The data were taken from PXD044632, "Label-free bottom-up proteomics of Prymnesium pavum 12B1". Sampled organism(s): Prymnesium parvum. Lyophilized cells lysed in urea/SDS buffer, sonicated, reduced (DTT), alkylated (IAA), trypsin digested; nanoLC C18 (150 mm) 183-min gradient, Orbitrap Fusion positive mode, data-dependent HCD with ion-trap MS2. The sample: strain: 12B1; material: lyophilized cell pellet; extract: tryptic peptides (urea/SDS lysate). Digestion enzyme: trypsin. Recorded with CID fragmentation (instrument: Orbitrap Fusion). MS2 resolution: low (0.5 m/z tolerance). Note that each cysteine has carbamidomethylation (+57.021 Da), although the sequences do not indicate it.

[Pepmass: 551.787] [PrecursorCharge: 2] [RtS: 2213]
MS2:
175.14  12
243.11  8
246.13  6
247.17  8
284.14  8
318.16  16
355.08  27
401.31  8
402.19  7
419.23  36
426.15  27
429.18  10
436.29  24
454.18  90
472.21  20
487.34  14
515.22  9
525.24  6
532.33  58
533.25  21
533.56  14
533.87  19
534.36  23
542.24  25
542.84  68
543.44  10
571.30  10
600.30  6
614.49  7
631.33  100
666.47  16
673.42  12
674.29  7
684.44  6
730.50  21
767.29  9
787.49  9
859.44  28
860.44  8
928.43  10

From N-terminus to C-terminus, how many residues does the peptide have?
11 residues in total.

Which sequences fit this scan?
EGDAVVLTGNK, high, 99%

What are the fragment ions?
y(3): 318.16
y(4): 419.23
y(5): 532.33
y(6): 631.33
y(7): 730.50
y(10)^2+: 487.34
b(5): 472.21
b(6): 571.30
b(7): 684.44
y(2)-H2O: 243.11
y(6)-NH3: 614.49
b(3)-H2O: 284.14
b(4)-H2O: 355.08
b(5)-H2O: 454.18
a(10): 928.43
prec-H2O^2+: 542.84
y(5) iso1: 533.25

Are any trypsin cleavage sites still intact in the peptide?
None were missed.

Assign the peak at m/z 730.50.
The ion observed at m/z 730.50 is y(7). It represents the last 7 residues (VVLTGNK), charge 1+.

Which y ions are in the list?
y3, y4, y5, y6, y7 and y10.